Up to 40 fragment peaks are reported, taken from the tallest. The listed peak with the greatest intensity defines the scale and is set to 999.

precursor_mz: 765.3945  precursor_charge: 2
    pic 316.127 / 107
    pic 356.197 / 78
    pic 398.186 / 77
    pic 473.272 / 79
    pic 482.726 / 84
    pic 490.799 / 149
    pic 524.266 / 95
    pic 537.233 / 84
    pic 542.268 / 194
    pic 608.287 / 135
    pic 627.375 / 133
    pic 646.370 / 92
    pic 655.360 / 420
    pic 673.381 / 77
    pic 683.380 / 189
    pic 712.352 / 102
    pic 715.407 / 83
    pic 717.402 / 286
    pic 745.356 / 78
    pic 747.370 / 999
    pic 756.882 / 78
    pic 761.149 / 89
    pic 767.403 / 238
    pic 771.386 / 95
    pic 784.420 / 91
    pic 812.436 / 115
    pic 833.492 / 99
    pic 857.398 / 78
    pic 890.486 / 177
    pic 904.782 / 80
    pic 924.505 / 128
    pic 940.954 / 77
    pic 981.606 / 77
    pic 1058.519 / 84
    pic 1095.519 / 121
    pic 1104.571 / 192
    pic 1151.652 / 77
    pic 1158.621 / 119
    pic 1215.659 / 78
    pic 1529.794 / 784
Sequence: AGWGGLLQPLADGM[+15.9949]K - 90%
Mods: oxidation on M14; Mass error: +2.4 ppm; Explained intensity: 32%; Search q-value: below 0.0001; Source protein: NADH-quinone oxidoreductase subunit H (nuoH, A5FKK0); Position in protein: 47-61; Taxon: Flavobacterium johnsoniae; Precursor neutral mass: 1528.774 Da; Stretches of unproven order: A1-W3, G5-L6, P9-L10, A11-K15
Annotated peaks: 524.266 (b6-18) | 537.233 (y5) | 542.268 (b6) | 655.360 (b7) | 747.370 (y7) | 756.882 (parent-17^2) | 1158.621 (y11) | 1215.659 (y12)

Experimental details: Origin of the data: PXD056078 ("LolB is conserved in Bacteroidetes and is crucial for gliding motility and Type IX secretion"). This one is from Flavobacterium johnsoniae. The proteins underwent trypsin digestion. The spectra were recorded on timsTOF Pro.